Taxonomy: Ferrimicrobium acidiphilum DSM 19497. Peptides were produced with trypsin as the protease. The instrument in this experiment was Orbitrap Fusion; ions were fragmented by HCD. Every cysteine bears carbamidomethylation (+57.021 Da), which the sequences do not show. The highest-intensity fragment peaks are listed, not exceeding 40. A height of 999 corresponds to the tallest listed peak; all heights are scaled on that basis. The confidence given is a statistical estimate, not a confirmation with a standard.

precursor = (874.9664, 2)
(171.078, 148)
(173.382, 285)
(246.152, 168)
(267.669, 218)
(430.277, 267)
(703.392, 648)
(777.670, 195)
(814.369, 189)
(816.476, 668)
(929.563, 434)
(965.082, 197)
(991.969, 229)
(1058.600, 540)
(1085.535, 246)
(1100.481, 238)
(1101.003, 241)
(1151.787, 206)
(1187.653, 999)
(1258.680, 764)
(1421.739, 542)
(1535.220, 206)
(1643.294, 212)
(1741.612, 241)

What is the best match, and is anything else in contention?
1) LDVYAEELLCLALAR | 99%

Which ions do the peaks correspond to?
mz,ion
246.152,y2
430.277,y4
703.392,y6
816.476,y7
929.563,y8
1058.600,y9
1187.653,y10
1258.680,y11
1421.739,y12

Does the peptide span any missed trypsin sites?
There are none.